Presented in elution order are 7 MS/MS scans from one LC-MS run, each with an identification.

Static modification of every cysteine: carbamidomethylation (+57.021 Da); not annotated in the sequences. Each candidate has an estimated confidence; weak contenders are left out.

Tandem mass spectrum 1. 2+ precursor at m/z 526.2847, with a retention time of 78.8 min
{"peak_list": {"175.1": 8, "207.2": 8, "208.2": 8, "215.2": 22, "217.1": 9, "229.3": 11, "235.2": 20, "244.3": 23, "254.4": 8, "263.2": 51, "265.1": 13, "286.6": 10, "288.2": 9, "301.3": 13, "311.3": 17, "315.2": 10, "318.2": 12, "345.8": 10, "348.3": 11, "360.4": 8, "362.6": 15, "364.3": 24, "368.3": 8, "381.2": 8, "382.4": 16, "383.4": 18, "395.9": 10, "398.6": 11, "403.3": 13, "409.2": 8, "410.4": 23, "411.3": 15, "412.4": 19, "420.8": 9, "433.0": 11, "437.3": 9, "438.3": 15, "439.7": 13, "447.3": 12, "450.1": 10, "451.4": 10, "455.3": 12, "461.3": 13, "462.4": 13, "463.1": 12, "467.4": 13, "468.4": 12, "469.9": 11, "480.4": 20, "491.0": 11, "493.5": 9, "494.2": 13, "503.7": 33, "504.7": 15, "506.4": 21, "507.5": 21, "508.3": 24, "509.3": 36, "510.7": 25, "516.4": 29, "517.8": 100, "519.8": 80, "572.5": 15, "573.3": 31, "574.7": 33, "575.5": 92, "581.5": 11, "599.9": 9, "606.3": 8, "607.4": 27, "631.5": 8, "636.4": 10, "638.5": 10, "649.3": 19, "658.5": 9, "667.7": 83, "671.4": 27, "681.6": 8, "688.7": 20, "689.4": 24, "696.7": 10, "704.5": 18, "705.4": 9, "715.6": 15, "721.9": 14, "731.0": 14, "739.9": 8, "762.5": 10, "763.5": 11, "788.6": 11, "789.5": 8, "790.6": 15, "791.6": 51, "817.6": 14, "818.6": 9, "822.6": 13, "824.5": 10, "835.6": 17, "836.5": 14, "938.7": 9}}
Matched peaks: {"175.1": "y1 +R", "403.3": "y3 +LD", "516.4": "y4 +L", "573.3": "y5 +G", "704.5": "y6 +M", "817.6": "y7 +I", "409.2": "y7^2+", "235.2": "b2 +AY", "348.3": "b3 +I", "649.3": "b6 +MGL", "762.5": "b7 +L", "217.1": "b2-18", "461.3": "b4-18", "631.5": "b6-18", "207.2": "a2", "705.4": "y6 13C", "818.6": "y7 13C"}
Peptide call: AYIMGLLDR
Certainty: 90%

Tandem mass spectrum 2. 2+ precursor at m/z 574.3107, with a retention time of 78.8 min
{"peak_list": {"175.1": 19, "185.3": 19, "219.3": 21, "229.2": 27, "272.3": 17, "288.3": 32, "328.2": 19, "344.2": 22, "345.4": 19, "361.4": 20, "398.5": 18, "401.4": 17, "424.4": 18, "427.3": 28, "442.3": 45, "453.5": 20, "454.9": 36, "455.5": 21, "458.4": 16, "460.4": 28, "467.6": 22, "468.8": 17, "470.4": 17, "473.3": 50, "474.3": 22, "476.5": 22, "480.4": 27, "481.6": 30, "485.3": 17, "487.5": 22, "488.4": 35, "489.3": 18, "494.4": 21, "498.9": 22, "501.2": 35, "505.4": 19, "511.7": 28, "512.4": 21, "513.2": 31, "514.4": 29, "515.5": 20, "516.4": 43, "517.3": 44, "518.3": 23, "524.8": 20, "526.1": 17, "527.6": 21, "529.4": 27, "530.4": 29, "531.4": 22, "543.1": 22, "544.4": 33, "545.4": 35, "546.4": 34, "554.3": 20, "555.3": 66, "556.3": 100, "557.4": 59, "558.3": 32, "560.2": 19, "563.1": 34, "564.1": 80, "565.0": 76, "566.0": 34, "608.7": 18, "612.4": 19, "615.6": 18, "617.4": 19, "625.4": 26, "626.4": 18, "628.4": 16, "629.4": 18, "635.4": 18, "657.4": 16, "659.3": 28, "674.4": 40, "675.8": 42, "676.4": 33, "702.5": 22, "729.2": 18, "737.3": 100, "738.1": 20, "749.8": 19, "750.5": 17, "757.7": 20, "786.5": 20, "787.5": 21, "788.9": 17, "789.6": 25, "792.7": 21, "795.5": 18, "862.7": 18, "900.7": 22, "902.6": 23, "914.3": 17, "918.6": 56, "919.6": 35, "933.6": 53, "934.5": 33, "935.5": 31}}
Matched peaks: {"175.1": "y1 +R", "288.3": "y2 +L", "401.4": "y3 +L", "488.4": "y4 +S", "674.4": "y6 +VS", "918.6": "y8 +DE", "516.4": "y9^2+ +I", "229.2": "b2 +DI", "344.2": "b3 +D", "473.3": "b4 +E", "659.3": "b6 +VS", "554.3": "b5-18", "474.3": "b4 13C", "919.6": "y8 13C"}
Peptide call: DIDEVSSLLR via the M+1 peak
Certainty: 90%
Next best: VFNQQATLAR (confidence 10%)
More than one sequence is compatible with the scan.

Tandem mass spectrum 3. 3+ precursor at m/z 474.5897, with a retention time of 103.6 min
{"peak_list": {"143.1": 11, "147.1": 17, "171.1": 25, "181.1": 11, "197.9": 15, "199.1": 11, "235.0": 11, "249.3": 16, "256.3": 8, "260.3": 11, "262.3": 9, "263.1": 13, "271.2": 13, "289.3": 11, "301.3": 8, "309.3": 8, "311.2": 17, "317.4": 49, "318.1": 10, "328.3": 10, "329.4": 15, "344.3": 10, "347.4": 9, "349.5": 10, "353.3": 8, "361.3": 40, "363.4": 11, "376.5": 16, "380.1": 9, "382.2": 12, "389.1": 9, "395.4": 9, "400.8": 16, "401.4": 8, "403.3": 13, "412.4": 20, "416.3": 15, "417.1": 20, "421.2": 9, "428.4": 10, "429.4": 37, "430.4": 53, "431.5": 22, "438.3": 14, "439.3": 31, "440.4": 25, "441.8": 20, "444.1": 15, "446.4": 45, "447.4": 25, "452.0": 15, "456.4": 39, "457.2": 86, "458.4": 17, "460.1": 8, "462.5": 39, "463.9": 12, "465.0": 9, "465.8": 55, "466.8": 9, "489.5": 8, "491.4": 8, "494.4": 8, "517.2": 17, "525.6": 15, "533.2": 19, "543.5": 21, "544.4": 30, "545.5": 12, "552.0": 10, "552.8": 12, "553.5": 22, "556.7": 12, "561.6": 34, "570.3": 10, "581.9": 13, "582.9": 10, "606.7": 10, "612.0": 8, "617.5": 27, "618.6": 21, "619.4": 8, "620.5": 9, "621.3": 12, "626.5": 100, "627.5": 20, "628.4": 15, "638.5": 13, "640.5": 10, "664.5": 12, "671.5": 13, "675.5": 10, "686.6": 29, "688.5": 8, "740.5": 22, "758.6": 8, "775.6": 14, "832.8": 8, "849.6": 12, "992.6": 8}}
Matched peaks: {"147.1": "y1 +K", "260.3": "y2 +L", "317.4": "y3 +G", "430.4": "y4 +I", "543.5": "y5 +L", "671.5": "y6 +Q", "758.6": "y7 +S", "380.1": "y7^2+", "626.5": "y12^2+", "171.1": "b2 +GL", "533.2": "b6", "376.5": "b8^2+ +MS", "992.6": "b10 +QL", "553.5": "b11^2+ +I", "581.9": "b12^2+ +G", "638.5": "b13^2+ +L", "544.4": "b11-18^2+"}
Peptide call: GLMSSGMSQLIGLK
Certainty: 99%

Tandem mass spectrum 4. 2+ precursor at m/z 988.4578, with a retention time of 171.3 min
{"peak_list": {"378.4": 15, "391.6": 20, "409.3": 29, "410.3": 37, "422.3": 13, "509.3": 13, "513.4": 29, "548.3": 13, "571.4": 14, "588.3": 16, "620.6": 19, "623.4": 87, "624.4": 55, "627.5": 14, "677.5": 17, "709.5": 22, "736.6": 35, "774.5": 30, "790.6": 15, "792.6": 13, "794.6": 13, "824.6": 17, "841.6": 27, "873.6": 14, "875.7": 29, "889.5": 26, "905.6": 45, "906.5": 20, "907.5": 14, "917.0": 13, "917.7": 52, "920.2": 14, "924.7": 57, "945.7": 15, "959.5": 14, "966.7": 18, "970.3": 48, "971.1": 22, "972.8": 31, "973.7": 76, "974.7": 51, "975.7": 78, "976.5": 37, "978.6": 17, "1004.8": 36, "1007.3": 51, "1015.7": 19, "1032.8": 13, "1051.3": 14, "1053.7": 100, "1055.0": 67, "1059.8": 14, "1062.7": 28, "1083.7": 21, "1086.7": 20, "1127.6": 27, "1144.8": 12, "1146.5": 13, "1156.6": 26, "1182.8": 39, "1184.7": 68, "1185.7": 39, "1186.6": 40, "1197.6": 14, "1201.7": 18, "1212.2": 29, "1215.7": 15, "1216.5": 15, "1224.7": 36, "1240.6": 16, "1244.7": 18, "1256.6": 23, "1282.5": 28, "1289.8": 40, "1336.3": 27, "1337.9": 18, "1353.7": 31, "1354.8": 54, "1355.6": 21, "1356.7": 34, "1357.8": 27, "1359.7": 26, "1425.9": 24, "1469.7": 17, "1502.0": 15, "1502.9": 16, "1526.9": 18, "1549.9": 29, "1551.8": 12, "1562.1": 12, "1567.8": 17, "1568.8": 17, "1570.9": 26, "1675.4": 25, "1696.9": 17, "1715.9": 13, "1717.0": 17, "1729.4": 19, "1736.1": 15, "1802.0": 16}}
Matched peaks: {"409.3": "y3 +FSR", "623.4": "y5 +DV", "736.6": "y6 +I", "1053.7": "y9 +GM[Oxidation]I", "1184.7": "y10 +M", "1356.7": "y12 +TA", "378.4": "b3 +M[Oxidation]TE", "792.6": "b7", "1127.6": "b10 +MGM[Oxidation]", "1240.6": "b11 +I", "1353.7": "b12 +I", "1567.8": "b14 +DV", "1802.0": "b16 +FS", "978.6": "y8-18", "774.5": "b7-18", "1549.9": "b14-18", "1696.9": "b15-18", "1185.7": "y10 13C", "1357.8": "y12 13C", "1568.8": "b14 13C"}
Peptide call: M[Oxidation]TELETAMGM[Oxidation]IIDVFSR
Certainty: 98%

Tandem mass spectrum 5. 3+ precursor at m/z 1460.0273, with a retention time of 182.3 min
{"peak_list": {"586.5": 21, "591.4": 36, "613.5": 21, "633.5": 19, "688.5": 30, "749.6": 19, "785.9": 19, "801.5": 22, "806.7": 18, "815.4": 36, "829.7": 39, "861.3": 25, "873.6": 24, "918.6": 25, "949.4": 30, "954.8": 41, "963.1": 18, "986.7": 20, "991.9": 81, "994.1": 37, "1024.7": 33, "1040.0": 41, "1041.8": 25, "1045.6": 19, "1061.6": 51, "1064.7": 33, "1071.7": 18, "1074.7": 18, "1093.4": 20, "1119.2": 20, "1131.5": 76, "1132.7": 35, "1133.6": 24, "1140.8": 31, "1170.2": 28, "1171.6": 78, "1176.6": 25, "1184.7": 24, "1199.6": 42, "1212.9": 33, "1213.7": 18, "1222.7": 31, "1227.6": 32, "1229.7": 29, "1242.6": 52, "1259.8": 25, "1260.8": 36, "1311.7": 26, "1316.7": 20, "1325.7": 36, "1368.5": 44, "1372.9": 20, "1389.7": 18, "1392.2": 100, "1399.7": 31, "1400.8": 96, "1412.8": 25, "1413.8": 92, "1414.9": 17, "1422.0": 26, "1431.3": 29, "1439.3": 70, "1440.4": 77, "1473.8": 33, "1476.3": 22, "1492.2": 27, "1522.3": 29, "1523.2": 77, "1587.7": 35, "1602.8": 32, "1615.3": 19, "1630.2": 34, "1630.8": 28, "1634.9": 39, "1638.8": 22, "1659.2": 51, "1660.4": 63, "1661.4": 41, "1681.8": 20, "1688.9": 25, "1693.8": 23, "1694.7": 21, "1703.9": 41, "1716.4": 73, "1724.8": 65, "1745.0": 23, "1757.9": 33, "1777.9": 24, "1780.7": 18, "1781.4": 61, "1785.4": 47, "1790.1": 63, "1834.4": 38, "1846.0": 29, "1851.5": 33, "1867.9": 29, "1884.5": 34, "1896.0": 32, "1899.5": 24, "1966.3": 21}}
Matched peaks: {"688.5": "y5", "1074.7": "y9", "1131.5": "y10 +G", "1259.8": "y11 +Q", "1372.9": "y12 +I", "1399.7": "y24^2+", "1659.2": "y29^2+", "1412.8": "y36^3+", "801.5": "b7", "1061.6": "b9 +ME", "1693.8": "b15", "1093.4": "b19^2+", "1439.3": "b25^2+", "1846.0": "b33^2+", "1615.3": "b28-18^2+", "1171.6": "y20^2+ or b11-18", "1630.8": "y14 or y28^2+", "1132.7": "y10 13C", "1694.7": "b15 13C"}
Peptide call: AAPFNNWMEGAM[Oxidation]EDLQDTFIVHTIEEIQGLTTAHEQFK
Certainty: 85%
Next best: AAPFNNWM[Oxidation]EGAMEDLQDTFIVHTIEEIQGLTTAHEQFK (confidence 5%)
Same sequence; the site is what is uncertain.

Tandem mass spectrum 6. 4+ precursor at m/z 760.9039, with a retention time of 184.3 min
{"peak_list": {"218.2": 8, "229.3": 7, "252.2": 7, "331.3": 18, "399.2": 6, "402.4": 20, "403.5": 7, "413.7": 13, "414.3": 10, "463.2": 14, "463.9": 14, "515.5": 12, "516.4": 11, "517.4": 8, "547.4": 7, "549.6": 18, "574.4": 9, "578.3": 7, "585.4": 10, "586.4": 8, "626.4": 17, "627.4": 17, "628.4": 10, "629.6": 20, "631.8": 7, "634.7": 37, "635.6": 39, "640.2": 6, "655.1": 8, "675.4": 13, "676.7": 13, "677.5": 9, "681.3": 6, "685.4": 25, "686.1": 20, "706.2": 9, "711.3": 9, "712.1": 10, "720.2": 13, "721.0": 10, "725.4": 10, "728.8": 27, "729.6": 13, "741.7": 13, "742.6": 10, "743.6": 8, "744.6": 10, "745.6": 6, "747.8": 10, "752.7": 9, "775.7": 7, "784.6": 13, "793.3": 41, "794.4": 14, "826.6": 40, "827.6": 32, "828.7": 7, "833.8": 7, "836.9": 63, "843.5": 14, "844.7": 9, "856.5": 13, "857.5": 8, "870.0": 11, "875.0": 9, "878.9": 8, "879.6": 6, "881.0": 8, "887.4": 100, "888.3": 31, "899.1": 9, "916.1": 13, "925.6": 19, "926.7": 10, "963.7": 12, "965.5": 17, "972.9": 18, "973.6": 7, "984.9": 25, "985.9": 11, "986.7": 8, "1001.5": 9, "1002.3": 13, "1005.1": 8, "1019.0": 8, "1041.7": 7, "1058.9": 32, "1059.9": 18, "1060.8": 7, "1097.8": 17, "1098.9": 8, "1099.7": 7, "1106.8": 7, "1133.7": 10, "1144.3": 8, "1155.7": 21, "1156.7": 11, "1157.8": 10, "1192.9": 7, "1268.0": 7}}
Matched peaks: {"218.2": "y2 +AK", "331.3": "y3 +L", "402.4": "y4 +A", "515.5": "y5 +L", "741.7": "y7 +LL", "984.9": "y9 +QD", "1097.8": "y10 +L", "549.6": "y10^2+", "1268.0": "y12 +GI", "634.7": "y12^2+", "728.8": "y14^2+ +TS", "793.3": "y15^2+ +E", "836.9": "y16^2+ +S", "1001.5": "y19^2+ +DIT", "1058.9": "y20^2+ +D", "252.2": "b2 +HN", "399.2": "b3 +F", "626.4": "b5 +QV", "826.6": "b7 +EA", "925.6": "b8 +V", "1155.7": "b10 +DD", "916.1": "b17^2+", "972.9": "b18^2+ +I", "1192.9": "y11-18", "887.4": "y17^2+ or b16^2+", "403.5": "y4 13C", "926.7": "b8 13C", "985.9": "y9 13C", "1098.9": "y10 13C", "1156.7": "b10 13C"}
Peptide call: HNFQVEAVDDITSETSGILQDLLLALAK
Certainty: 99%

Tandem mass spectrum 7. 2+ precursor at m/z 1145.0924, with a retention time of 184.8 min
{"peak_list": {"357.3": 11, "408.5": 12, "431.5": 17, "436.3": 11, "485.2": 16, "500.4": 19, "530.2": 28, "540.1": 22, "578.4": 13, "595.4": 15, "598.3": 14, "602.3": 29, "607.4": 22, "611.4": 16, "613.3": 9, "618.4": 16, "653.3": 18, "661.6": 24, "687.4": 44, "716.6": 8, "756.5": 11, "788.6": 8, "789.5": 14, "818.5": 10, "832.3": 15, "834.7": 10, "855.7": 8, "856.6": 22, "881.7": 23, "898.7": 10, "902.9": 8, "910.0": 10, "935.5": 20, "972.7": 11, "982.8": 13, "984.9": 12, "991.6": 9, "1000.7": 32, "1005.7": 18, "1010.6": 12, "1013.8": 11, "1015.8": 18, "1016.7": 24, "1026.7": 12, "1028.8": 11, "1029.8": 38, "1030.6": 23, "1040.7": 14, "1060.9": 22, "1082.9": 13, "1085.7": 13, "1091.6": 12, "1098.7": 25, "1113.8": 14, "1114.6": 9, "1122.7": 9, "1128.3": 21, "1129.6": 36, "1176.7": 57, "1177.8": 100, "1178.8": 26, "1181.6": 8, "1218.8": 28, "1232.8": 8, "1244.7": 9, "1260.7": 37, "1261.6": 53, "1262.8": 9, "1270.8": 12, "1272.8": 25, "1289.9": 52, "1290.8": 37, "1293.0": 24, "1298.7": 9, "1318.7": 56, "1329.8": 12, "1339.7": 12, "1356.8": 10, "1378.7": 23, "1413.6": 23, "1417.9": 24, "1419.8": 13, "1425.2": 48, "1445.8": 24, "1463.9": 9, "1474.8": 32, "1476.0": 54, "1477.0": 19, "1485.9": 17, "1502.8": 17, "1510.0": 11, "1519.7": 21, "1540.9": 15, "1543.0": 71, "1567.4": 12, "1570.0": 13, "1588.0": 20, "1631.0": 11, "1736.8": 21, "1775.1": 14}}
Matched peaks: {"788.6": "y7", "1029.8": "y10 +GAL", "1176.7": "y11 +F", "1289.9": "y12 +I", "1417.9": "y14 +GA", "1474.8": "y15 +G", "1588.0": "y16 +L", "1000.7": "b10", "1113.8": "b11 +I", "1260.7": "b12 +F", "1272.8": "y12-17", "855.7": "b8-17", "1085.7": "a11", "1232.8": "a12", "972.7": "y9 or y19^2+", "1030.6": "y10 13C", "1114.6": "b11 13C", "1290.8": "y12 13C"}
Peptide call: ANCVAWLGGAIFGALQDILGSR
Certainty: 90%

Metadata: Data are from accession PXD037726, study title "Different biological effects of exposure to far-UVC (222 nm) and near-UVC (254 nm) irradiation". Taxonomy: Homo sapiens. Epidermis of reconstructed human skin removed, urea/thiourea lysis, DTT reduction, iodoacetamide alkylation, trypsin digestion, C18 StageTip desalting; nanoLC (PicoFrit C18, 212 min gradient) on LTQ Orbitrap Velos, data-dependent top-20 CID, label-free. Sample conditions: strain: reconstructed human skin (full-thickness, in vitro); material: epidermis; treatment: unirradiated control; time: 0 hour. Proteolytic enzyme: trypsin. Instrument: LTQ Orbitrap Velos (fragmentation by CID). Fragments were measured at unit resolution, so match them within 0.5 m/z.